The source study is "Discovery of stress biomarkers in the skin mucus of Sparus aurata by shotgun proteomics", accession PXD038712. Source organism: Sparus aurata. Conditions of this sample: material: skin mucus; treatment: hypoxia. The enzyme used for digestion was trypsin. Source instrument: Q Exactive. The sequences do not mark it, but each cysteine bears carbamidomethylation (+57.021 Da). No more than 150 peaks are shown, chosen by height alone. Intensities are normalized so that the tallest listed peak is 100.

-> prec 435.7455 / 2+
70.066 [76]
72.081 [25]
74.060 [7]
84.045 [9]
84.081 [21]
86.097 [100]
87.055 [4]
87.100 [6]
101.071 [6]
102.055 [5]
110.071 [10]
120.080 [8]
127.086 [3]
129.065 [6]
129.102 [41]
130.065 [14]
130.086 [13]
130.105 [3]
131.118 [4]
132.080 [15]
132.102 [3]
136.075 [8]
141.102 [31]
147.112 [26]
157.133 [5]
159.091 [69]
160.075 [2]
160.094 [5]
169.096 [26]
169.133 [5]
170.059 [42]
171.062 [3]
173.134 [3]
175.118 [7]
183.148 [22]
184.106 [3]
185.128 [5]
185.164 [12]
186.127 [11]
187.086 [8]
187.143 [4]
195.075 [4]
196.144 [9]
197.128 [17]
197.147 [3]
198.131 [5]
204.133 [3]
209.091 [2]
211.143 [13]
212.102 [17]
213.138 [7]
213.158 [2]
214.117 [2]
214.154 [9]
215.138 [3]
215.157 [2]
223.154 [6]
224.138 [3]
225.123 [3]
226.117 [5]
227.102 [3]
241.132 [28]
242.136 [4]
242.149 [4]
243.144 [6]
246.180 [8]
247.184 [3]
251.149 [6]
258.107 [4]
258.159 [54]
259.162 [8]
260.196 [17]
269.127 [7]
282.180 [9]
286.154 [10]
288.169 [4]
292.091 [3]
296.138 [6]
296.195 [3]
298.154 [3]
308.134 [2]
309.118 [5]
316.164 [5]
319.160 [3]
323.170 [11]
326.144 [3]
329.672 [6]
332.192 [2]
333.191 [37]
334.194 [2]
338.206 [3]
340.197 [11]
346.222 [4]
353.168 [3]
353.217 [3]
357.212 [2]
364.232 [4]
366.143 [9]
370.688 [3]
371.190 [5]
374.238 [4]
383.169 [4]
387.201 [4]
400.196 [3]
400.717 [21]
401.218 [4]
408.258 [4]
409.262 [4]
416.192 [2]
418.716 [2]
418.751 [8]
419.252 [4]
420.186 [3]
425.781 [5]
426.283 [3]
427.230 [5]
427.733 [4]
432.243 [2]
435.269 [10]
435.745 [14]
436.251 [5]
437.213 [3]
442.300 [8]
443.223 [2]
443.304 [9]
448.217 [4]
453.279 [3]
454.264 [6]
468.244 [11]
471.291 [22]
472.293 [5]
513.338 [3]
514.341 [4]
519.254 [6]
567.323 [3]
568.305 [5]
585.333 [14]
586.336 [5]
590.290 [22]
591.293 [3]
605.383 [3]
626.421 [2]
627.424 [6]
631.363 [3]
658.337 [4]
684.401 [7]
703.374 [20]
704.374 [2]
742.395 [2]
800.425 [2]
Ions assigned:
imm(P) 70.066
imm(V) 72.081
imm(K-NH3) 84.081
imm(L/I) 86.097
imm(N) 87.055
imm(L/I) M+1 87.100
y1 132.102
imm(W) 159.091
imm(W) M+1 160.094
a2 258.159
a2 M+1 259.162
y2 260.196
b2 286.154
int NPN 326.144
int PNK 340.197
y3-NH3 357.212
y3 374.238
b3-NH3 383.169
b3 400.196
precursor-NH3^2 427.230
precursor-NH3^2 M+1 427.733
precursor^2 435.745
precursor^2 M+1 436.251
y4-H2O 453.279
y4-NH3 454.264
y4 471.291
y4 M+1 472.293
y5-NH3 568.305
y5 585.333
y5 M+1 586.336
y6 684.401
Top candidate: WVNPNKL
ID confidence: secure
Elemental formula: C41H63N11O10
Precursor error: +0.6 ppm
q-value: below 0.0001
Protein match: Glucose-6-phosphate 1-dehydrogenase (G6PD, A0A671W2T6)
Location: 536-542
Measured neutral mass: 869.476 Da
Residues the ladder does not order: none